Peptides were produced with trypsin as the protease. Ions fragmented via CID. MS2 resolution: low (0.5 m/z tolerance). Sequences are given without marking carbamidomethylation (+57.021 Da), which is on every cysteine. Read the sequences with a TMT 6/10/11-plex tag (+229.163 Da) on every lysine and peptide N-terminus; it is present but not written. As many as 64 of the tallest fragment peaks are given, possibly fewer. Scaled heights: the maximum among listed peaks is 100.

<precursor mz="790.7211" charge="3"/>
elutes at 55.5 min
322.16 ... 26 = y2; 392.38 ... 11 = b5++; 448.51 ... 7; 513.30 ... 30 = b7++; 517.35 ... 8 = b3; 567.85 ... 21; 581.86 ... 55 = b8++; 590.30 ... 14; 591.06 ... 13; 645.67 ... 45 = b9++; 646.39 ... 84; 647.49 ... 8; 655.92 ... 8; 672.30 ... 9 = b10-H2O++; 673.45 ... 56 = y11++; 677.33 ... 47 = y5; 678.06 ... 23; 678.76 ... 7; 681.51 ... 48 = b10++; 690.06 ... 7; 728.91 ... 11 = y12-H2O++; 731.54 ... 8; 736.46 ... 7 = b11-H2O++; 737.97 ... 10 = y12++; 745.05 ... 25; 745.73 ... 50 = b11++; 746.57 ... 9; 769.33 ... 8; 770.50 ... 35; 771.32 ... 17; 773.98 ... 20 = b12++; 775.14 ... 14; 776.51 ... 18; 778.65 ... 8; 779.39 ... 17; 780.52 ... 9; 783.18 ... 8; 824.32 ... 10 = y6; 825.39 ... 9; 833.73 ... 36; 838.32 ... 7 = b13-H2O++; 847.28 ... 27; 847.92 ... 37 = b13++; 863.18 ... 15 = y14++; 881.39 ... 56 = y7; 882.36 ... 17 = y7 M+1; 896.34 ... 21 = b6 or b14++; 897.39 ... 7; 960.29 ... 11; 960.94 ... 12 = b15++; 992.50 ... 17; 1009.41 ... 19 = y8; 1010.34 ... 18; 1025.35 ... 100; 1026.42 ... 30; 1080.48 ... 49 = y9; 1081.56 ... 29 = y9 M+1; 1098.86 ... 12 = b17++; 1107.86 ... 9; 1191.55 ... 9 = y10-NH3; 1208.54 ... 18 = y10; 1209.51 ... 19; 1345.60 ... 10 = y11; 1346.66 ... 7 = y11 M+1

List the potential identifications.
GVMEHLEHQAQGFPEEFR [0.99]

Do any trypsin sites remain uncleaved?
No missed sites.